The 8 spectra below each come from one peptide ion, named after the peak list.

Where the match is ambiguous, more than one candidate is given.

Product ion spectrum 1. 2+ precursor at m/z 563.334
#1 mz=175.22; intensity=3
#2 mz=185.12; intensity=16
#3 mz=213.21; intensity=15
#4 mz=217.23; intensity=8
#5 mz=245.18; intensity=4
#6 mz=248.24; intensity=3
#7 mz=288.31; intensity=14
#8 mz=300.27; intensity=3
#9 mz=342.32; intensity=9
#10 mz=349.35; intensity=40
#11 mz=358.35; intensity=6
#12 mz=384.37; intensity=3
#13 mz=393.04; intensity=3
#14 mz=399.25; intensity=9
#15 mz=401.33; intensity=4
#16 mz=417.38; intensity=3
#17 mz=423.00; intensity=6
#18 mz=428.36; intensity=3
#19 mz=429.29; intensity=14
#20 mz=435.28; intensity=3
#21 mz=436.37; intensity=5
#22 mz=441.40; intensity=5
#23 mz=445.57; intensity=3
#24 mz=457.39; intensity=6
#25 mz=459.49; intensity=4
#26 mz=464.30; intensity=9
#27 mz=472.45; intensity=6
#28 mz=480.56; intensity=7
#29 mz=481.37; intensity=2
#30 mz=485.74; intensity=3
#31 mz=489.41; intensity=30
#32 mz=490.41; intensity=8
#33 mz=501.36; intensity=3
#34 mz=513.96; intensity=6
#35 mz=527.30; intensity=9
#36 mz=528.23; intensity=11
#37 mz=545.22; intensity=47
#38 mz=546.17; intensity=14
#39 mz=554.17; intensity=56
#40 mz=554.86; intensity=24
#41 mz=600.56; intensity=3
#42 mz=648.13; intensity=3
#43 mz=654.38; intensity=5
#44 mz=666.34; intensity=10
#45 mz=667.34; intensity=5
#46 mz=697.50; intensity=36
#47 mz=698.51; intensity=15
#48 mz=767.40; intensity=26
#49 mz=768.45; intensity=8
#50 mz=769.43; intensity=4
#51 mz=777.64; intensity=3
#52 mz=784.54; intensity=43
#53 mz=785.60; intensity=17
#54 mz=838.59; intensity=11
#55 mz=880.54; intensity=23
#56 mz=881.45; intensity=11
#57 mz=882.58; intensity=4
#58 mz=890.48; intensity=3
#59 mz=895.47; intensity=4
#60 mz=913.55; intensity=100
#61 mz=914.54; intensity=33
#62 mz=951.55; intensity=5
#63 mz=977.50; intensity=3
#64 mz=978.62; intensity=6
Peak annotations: 175.22: y1, 185.12: a2, 213.21: b2, 288.31: y2, 342.32: b3, 349.35: y6^2+, 384.37: y3-NH3, 429.29: b4, 457.39: y8^2+, 472.45: y4, 513.96: y9^2+, 554.17: precursor-H2O^2+, 600.56: y5, 654.38: b6, 697.50: y6, 698.51: y6 isotope, 784.54: y7, 785.60: y7 isotope, 838.59: b8, 895.47: y8-H2O, 913.55: y8, 914.54: y8 isotope, 951.55: b9
Interpretation: VIESPQAIIR
Match probability: 99%
Formula: C50H88N14O15
Monoisotopic mass: 1124.6554 Da
Share of listed intensity explained: 57%
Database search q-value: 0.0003
Residues the ladder does not order: A7-I8

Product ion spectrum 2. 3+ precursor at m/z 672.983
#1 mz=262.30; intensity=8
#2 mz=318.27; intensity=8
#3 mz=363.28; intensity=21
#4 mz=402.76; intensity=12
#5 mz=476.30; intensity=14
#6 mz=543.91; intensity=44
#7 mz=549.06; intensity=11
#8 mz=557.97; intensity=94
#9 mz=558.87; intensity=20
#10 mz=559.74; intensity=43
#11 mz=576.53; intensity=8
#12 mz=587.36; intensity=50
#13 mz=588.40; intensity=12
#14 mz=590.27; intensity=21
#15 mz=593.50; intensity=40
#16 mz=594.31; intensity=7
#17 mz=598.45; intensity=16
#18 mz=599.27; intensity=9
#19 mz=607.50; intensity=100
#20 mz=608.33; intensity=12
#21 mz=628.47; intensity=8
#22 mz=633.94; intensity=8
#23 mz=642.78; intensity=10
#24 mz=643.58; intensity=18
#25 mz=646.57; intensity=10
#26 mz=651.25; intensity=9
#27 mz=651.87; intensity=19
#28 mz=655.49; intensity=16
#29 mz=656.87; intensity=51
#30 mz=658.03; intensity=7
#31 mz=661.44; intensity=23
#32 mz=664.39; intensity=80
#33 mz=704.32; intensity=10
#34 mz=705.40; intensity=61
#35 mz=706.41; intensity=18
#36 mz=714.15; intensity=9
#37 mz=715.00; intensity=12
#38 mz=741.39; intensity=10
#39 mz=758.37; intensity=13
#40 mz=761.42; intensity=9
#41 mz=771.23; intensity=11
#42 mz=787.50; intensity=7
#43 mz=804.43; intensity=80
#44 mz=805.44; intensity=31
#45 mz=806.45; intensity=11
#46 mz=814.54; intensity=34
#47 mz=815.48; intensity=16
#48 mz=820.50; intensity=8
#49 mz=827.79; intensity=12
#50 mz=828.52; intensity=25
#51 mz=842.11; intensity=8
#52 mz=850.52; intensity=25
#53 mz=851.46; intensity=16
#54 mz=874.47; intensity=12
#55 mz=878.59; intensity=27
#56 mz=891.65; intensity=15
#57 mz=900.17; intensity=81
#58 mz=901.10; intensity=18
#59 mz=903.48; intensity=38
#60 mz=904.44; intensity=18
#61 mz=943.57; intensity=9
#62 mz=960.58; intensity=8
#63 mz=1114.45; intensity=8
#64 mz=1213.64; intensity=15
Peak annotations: 262.30: y2, 318.27: b3, 363.28: y3, 402.76: y7^2+, 476.30: y4, 543.91: y14^3+, 557.97: b10^2+, 590.27: y5, 598.45: b11-H2O^2+, 607.50: b11^2+, 656.87: b12^2+, 705.40: y6, 706.41: y6 isotope, 771.23: b14^2+, 787.50: y7-NH3, 804.43: y7, 805.44: y7 isotope, 827.79: b15^2+, 850.52: y15^2+, 878.59: b16^2+, 900.17: y16^2+, 903.48: y8, 904.44: y8 isotope, 1114.45: b10, 1213.64: b11
Interpretation: AM[Oxidation]VADKGM[Oxidation]DYVVDNITSR
Match probability: 99%
Formula: C83H137N23O31S2
Monoisotopic mass: 2015.9292 Da
Share of listed intensity explained: 55%
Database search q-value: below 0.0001
Residues the ladder does not order: A1-M2, D5-Y10, S17-R18

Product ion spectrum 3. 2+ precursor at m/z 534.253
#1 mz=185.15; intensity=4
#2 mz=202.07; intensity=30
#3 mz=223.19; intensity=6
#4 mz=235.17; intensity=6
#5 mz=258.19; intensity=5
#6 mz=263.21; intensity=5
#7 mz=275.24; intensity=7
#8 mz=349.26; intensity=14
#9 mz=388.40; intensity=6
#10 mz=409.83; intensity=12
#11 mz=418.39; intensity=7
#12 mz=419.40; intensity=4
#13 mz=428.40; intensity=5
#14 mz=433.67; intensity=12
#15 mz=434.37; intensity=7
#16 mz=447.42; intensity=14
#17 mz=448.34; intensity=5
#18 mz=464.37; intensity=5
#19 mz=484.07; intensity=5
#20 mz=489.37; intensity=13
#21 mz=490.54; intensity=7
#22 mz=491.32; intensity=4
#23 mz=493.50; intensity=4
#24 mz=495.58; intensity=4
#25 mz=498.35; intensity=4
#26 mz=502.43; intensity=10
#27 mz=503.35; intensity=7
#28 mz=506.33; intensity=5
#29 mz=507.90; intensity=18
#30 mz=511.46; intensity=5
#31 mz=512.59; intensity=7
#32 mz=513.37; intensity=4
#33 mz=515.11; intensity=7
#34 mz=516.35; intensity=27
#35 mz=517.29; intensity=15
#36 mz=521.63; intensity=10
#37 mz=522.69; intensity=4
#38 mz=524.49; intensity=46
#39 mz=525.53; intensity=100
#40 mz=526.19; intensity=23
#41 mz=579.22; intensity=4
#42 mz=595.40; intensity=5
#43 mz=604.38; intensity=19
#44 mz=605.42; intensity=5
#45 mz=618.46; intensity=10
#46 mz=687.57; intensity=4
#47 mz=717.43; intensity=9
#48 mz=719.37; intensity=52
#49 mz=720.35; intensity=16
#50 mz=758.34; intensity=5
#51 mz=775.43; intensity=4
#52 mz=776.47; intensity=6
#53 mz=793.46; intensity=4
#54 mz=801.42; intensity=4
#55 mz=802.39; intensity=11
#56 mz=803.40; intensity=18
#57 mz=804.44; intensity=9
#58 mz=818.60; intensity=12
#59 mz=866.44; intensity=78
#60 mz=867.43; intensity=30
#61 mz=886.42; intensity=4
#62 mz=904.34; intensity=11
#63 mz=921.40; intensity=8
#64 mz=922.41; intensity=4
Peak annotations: 185.15: b2-NH3, 202.07: b2, 258.19: y2-NH3, 275.24: y2, 349.26: b3, 388.40: y3, 433.67: y7^2+, 489.37: y4, 525.53: precursor-H2O^2+, 579.22: b5, 604.38: y5, 605.42: y5 isotope, 719.37: y6, 720.35: y6 isotope, 775.43: b7-H2O, 793.46: b7, 866.44: y7, 867.43: y7 isotope, 904.34: b8-NH3, 921.40: b8, 922.41: b8 isotope
Interpretation: SNFDDTIQK
Match probability: 99%
Formula: C45H70N12O18
Monoisotopic mass: 1066.4931 Da
Share of listed intensity explained: 53%
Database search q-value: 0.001
Residues the ladder does not order: S1-N2

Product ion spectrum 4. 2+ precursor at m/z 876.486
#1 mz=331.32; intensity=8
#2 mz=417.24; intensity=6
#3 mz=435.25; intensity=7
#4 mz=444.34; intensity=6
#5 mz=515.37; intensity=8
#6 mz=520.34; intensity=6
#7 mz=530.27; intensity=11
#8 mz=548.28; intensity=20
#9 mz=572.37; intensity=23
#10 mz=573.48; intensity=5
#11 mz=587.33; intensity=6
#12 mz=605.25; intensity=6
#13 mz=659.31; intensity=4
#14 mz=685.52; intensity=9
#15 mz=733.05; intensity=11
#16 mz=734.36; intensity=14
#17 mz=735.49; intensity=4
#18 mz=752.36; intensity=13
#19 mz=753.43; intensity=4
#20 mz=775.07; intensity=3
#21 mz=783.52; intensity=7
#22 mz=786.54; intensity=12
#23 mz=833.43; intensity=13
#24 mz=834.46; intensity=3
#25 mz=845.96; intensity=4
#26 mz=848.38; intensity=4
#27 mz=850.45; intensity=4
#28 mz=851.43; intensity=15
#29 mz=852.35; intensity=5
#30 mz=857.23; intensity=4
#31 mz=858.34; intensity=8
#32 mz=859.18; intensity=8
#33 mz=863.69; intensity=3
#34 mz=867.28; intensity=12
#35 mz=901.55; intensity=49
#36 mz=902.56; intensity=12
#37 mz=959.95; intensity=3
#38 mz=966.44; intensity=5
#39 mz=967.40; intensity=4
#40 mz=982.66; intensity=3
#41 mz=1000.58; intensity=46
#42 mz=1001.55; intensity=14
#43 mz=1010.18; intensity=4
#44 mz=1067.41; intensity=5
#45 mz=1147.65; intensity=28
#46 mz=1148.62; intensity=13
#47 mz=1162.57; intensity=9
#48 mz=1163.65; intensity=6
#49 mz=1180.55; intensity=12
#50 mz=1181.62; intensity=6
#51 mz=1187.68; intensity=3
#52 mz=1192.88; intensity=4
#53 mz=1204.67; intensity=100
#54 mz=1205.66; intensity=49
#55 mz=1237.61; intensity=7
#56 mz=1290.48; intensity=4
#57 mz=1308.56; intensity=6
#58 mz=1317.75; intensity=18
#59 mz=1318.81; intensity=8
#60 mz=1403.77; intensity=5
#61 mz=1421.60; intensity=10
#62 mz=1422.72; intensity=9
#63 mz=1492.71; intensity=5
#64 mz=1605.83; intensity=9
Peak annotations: 331.32: y3, 417.24: b4-H2O, 435.25: b4, 444.34: y4, 515.37: y5, 520.34: a5, 530.27: b5-H2O, 548.28: b5, 572.37: y6, 573.48: y6 isotope, 587.33: b6-H2O, 605.25: b6, 659.31: y13^2+, 685.52: y7, 733.05: y14^2+, 734.36: b7-H2O, 735.49: b7-H2O isotope, 752.36: b7, 753.43: b7 isotope, 783.52: y15^2+, 786.54: y8, 833.43: b8-H2O, 834.46: b8-H2O isotope, 851.43: b8, 852.35: b8 isotope, 867.28: precursor-H2O^2+, 901.55: y9, 902.56: y9 isotope, 966.44: b9, 967.40: b9 isotope, 982.66: y10-H2O, 1000.58: y10, 1001.55: y10 isotope, 1067.41: b10, 1147.65: y11, 1148.62: y11 isotope, 1162.57: b11-H2O, 1163.65: b11-H2O isotope, 1180.55: b11, 1181.62: b11 isotope, 1187.68: y12-NH3, 1204.67: y12, 1205.66: y12 isotope, 1237.61: b12, 1308.56: b13, 1317.75: y13, 1318.81: y13 isotope, 1403.77: b14-H2O, 1421.60: b14, 1422.72: b14 isotope, 1492.71: b15, 1605.83: b16
Interpretation: GETFIGFVDTLGALALK
Match probability: 99%
Formula: C82H130N18O24
Monoisotopic mass: 1750.9505 Da
Share of listed intensity explained: 93%
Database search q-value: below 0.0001
Residues the ladder does not order: G1-E2

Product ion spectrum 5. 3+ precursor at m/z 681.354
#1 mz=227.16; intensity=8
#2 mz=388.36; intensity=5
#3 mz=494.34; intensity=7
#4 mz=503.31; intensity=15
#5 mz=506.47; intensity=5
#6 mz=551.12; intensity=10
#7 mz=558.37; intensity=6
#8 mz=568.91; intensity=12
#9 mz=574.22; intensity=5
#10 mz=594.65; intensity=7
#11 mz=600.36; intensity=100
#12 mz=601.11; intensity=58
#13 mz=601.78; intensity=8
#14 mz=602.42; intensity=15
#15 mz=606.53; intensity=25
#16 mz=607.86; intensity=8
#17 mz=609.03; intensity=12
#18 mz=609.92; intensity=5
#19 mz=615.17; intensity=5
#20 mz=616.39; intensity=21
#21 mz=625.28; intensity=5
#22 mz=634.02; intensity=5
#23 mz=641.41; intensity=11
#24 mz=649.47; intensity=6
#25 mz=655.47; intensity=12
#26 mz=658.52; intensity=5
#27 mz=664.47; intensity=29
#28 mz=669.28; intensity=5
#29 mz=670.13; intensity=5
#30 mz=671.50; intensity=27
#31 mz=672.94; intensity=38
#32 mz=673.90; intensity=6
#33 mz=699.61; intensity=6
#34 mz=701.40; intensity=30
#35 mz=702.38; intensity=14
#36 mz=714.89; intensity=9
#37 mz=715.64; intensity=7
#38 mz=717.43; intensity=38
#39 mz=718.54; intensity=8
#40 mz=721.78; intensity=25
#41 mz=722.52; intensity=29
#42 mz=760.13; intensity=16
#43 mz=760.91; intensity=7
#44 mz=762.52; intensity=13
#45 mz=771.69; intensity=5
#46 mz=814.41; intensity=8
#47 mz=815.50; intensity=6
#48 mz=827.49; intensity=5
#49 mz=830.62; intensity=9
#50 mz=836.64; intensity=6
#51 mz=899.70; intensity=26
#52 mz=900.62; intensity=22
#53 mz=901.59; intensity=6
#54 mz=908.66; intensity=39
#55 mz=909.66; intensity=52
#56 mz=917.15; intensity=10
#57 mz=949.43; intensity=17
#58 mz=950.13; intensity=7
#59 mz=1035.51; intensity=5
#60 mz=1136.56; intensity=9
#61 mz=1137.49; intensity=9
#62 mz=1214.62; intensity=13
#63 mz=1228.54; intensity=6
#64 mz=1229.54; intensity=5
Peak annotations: 227.16: b2, 388.36: y3, 503.31: y4, 506.47: b5-H2O, 551.12: b11^2+, 600.36: y5, 601.11: y11^2+, 655.47: b6, 671.50: b13^2+, 701.40: y6, 702.38: y6 isotope, 721.78: b14^2+, 760.13: y14^2+, 814.41: y7, 815.50: y7 isotope, 899.70: y17-H2O^2+, 908.66: y17^2+, 1228.54: b12, 1229.54: b12 isotope
Interpretation: ILPSIMGEDSGQLTPDQLK
Match probability: 99%
Formula: C88H148N22O31S
Monoisotopic mass: 2041.0402 Da
Share of listed intensity explained: 43%
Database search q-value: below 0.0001
Residues the ladder does not order: P3-I5, G7-E8, D9-G11, Q17-K19

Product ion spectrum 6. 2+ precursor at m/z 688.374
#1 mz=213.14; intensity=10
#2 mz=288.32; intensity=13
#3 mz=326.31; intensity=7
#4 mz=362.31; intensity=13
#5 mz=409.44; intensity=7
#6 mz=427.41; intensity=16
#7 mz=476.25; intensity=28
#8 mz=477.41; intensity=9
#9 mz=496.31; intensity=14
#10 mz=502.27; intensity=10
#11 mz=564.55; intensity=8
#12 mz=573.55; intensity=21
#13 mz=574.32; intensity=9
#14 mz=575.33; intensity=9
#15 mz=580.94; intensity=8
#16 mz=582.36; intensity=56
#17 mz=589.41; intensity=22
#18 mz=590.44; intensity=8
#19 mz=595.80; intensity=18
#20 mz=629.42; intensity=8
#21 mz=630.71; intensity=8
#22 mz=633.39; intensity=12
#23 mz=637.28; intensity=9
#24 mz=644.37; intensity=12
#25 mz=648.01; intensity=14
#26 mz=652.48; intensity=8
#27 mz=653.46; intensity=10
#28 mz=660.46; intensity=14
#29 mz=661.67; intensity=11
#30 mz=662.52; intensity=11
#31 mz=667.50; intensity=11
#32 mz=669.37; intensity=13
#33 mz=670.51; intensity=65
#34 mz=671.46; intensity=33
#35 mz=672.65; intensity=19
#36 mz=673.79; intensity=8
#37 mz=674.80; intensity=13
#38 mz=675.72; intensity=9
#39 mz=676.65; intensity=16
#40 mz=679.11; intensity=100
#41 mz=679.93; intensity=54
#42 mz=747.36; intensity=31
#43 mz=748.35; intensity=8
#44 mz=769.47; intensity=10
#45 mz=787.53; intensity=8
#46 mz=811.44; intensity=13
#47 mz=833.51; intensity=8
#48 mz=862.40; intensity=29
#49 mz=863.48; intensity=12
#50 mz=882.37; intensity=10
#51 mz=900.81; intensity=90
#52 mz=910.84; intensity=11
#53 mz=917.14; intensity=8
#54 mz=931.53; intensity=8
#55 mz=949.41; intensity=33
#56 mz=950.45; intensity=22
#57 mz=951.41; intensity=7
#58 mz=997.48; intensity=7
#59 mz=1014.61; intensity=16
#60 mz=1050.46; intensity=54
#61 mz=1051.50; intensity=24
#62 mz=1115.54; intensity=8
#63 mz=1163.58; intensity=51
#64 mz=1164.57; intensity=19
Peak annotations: 213.14: b2, 326.31: b3, 362.31: y3, 409.44: b4-H2O, 427.41: b4, 476.25: y4, 477.41: y4 isotope, 496.31: b5-H2O, 582.36: y11^2+, 589.41: y5, 590.44: y5 isotope, 629.42: b6, 660.46: y6, 679.11: precursor-H2O^2+, 747.36: y7, 748.35: y7 isotope, 769.47: b8-H2O, 787.53: b8, 862.40: y8, 863.48: y8 isotope, 882.37: b9-H2O, 931.53: y9-H2O, 949.41: y9, 950.45: y9 isotope, 997.48: b10-NH3, 1014.61: b10, 1050.46: y10, 1051.50: y10 isotope, 1115.54: b11, 1163.58: y11, 1164.57: y11 isotope
Interpretation: LVITSDSALNTNK
Match probability: 99%
Formula: C58H102N16O22
Monoisotopic mass: 1374.7355 Da
Share of listed intensity explained: 54%
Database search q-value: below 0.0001
Residues the ladder does not order: L1-V2, N12-K13

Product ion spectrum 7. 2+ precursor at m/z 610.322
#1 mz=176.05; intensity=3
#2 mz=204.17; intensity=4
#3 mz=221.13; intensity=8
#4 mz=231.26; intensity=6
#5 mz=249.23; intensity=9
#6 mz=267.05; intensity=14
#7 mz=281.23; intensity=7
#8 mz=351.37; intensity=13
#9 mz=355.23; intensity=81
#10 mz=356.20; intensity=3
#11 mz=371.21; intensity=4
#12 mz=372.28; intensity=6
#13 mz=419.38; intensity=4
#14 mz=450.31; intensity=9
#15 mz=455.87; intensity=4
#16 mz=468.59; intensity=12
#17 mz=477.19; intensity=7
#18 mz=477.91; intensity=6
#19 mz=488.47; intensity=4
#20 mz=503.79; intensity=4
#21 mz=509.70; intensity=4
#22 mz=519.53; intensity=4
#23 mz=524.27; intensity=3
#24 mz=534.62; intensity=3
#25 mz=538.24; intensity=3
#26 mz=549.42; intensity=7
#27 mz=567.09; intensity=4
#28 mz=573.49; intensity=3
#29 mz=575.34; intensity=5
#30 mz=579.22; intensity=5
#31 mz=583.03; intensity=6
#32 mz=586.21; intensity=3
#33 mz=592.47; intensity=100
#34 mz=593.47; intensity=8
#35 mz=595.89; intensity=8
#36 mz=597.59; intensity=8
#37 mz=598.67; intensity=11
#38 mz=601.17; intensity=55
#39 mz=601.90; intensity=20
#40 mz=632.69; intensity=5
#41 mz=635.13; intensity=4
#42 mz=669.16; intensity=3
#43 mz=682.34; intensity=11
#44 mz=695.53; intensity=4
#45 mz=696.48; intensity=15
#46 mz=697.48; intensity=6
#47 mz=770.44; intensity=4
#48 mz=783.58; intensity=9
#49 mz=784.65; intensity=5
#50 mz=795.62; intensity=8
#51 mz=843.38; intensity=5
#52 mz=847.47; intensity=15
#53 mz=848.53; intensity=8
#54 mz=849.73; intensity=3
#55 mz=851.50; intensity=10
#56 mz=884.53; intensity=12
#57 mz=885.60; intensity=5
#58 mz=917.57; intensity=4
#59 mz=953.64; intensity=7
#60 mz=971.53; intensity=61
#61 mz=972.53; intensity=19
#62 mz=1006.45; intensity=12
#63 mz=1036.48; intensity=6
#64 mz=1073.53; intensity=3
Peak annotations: 204.17: y2, 221.13: a2, 231.26: b2-H2O, 249.23: b2, 351.37: y3, 419.38: b4-H2O, 450.31: y4, 524.27: b5, 549.42: y5, 601.17: precursor-H2O^2+, 696.48: y6, 697.48: y6 isotope, 770.44: b7, 783.58: y7, 784.65: y7 isotope, 851.50: b8-H2O, 884.53: y8, 885.60: y8 isotope, 953.64: y9-H2O, 971.53: y9, 972.53: y9 isotope, 1073.53: b10
Interpretation: FTSTSFVVFGK
Match probability: 99%
Formula: C59H86N12O16
Monoisotopic mass: 1218.6285 Da
Share of listed intensity explained: 38%
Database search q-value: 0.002
Residues the ladder does not order: F1-T2

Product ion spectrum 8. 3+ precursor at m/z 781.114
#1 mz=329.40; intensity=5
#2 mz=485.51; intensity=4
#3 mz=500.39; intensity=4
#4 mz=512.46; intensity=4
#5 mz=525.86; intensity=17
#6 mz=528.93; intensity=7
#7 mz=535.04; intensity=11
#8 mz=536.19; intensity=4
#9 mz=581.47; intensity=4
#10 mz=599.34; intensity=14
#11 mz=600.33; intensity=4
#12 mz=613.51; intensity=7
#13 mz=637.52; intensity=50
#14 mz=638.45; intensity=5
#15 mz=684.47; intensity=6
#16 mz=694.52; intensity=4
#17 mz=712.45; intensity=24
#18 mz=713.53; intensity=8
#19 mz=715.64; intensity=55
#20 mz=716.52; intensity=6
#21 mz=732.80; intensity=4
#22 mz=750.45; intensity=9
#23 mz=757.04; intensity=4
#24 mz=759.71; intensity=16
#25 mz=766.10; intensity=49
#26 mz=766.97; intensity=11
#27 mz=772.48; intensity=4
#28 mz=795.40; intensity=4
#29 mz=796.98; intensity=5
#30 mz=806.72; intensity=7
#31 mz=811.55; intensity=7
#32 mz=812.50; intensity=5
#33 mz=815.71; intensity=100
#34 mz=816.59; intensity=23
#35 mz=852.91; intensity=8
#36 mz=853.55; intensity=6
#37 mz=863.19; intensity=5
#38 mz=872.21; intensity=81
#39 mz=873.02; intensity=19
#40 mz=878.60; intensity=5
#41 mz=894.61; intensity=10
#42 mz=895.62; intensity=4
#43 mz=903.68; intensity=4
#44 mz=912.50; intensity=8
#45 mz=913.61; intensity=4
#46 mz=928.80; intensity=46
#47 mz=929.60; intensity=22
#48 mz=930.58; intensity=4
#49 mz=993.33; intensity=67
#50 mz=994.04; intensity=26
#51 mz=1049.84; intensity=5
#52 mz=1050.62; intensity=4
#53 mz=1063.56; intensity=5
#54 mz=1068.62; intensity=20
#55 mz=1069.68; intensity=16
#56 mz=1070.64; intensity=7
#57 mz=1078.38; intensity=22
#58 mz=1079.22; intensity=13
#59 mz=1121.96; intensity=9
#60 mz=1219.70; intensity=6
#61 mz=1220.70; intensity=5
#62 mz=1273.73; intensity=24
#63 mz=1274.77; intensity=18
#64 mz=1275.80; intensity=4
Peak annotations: 535.04: b10^2+, 599.34: b6, 600.33: b6 isotope, 637.52: y13^2+, 684.47: a7, 712.45: b7, 713.53: b7 isotope, 715.64: y14^2+, 750.45: y7, 766.10: y15^2+, 811.55: b8, 812.50: b8 isotope, 815.71: y16^2+, 852.91: b17^2+, 872.21: y17^2+, 878.60: y8, 894.61: b18-H2O^2+ or b9-H2O, 903.68: b18^2+, 912.50: b9, 913.61: b9 isotope, 928.80: y18^2+, 993.33: y19^2+, 1049.84: y20^2+, 1063.56: y11, 1068.62: b10, 1078.38: y21^2+, 1121.96: y22^2+, 1273.73: y13, 1274.77: y13 isotope
Interpretation: VSGIELIVTRPLGGAQLTANFGK
Match probability: 99%
Formula: C105H177N29O31
Monoisotopic mass: 2340.3165 Da
Share of listed intensity explained: 70%
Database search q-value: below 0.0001
Residues the ladder does not order: P11-L12, G13-A15, A19-K23

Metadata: Species listed for the study: Bathymodiolus thermophilus and Bathymodiolus azoricus. Sample conditions: material: gill tissue. The protease here was trypsin. MS2 resolution: low (0.5 m/z tolerance).